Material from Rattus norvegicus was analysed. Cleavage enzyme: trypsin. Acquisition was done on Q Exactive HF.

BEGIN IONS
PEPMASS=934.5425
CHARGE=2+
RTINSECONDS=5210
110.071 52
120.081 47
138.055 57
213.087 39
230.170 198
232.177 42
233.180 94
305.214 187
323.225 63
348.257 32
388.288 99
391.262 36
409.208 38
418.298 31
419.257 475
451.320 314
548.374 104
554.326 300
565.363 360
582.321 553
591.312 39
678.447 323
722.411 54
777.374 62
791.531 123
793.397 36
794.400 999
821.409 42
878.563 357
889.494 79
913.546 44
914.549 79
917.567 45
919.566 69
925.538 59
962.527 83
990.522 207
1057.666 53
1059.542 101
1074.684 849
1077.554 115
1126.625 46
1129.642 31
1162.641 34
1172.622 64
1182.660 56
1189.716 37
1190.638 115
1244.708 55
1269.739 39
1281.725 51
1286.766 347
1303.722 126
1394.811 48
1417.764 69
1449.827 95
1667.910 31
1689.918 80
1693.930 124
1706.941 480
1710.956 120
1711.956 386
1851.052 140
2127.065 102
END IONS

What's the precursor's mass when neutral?
In daltons, 1867.070, from (m/z − 1.00728) × 2.

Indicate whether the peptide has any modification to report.
Yes, it is modified: a TMTpro tag on the N-terminus and a TMTpro tag on K11.

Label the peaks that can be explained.
451.320  y1
565.363  y2
678.447  y3
791.531  y4
878.563  y5
1074.684  y7
1189.716  y8
1286.766  y9
1449.827  y10
419.257  b1
582.321  b2
794.400  b4
990.522  b6
1077.554  b7
1190.638  b8
1303.722  b9
1417.764  b10
1057.666  y7-NH3
1269.739  y9-NH3
777.374  b4-NH3
1059.542  b7-H2O
1172.622  b8-H2O
391.262  a1
554.326  a2
962.527  a6
1162.641  a8
925.538  precursor-H2O²⁺
213.087  int(PD)
409.208  int(PDPV)
305.214  whole tag

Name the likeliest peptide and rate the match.
[+304.2071]-NYPDPVSIINK[+304.2071]
Posterior probability: 0.99

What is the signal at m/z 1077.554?
At m/z 1077.554 the ion is b7, which denotes the first 7 residues (NYPDPVS), charge 1+.

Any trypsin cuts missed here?
No.